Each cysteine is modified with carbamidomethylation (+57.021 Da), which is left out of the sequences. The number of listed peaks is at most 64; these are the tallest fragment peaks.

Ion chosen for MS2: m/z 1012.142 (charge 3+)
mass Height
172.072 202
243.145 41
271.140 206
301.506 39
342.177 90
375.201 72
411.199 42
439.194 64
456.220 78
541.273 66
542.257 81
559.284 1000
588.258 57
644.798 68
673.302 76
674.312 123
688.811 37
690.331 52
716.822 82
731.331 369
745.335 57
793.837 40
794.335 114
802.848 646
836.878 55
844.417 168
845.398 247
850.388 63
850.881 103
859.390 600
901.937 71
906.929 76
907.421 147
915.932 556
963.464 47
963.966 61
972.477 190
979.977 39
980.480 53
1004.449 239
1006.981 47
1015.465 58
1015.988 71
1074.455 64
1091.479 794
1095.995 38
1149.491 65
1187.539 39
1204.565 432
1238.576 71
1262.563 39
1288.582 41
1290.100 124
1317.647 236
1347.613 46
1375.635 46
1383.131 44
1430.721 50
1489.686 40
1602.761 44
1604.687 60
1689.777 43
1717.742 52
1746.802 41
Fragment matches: 172.072 [b2], 243.145 [a3], 271.140 [b3], 342.177 [b4], 375.201 [y4], 439.194 [b5-NH3], 456.220 [b5], 541.273 [y6-H2O], 542.257 [y6-NH3], 559.284 [y6], 588.258 [b11^2+], 644.798 [b12^2+], 673.302 [b13^2+], 674.312 [y7], 690.331 [b7], 716.822 [b14^2+], 731.331 [y8], 745.335 [b15^2+], 793.837 [b16-H2O^2+], 794.335 [b16-NH3^2+], 802.848 [b16^2+], 844.417 [y9], 845.398 [y17^2+], 850.388 [b17-H2O^2+], 850.881 [b17-NH3^2+], 859.390 [b17^2+], 906.929 [b18-H2O^2+], 907.421 [b18-NH3^2+], 915.932 [b18^2+], 963.464 [b19-H2O^2+], 963.966 [b19-NH3^2+], 972.477 [b19^2+], 1004.449 [y10], 1006.981 [b20-H2O^2+], 1015.465 [b10], 1015.988 [b20^2+], 1074.455 [y11-NH3], 1091.479 [y11], 1095.995 [b21^2+], 1187.539 [y12-NH3], 1204.565 [y12], 1238.576 [b24^2+], 1288.582 [b12], 1290.100 [y25^2+], 1317.647 [y13], 1430.721 [y14], 1602.761 [y16], 1604.687 [b16]
Match: GNVANPHTSHCLGSGDILISCLGDPSGNGK [firm]
Modified residues: only the fixed ones
Calculated mass: 3033.4033 Da
From protein: Methanethiol oxidase (SELENBP1, A0A8V1ABZ5)

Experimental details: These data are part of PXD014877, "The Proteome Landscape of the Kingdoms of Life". Recorded for this sample: organism: Gallus gallus; fraction: high-pH fraction 7. The proteins were cleaved with trypsin. Fragmentation by HCD; spectra measured on Q Exactive.